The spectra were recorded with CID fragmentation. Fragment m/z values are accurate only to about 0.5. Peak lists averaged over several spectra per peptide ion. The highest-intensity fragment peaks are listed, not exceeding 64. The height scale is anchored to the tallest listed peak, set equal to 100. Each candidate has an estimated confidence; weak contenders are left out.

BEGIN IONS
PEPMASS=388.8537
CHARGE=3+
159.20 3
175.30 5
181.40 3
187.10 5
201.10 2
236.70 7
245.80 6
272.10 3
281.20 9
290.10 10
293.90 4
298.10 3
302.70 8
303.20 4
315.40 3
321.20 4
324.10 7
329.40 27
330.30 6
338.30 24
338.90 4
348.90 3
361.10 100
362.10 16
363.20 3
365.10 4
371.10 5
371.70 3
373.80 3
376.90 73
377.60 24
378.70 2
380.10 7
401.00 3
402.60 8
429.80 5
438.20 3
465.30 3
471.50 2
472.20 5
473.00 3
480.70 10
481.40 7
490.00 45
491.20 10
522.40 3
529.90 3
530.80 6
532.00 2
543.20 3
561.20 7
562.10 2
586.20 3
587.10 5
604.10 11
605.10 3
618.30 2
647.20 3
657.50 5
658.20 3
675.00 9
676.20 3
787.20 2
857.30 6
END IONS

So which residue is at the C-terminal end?
Arginine, i.e. R.

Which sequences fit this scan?
LTM[+15.9949]AQNEWR, almost certain

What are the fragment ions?
| m/z | ion |
|---|---|
| 187.10 | a2 |
| 281.20 | b5^2+ |
| 302.70 | y4^2+ |
| 338.30 | b6^2+ |
| 361.10 | y2 |
| 402.60 | b7^2+ or y6^2+ |
| 490.00 | y3 |
| 561.20 | b5 |
| 562.10 | b5 isotope |
| 604.10 | y4 |
| 605.10 | y4 isotope |
| 675.00 | b6 |

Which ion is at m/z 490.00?
m/z: 490.00 | Ion: y3 | Description: the last 3 residues (EWR), charge 1+

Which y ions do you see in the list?
y2, y3 and y4.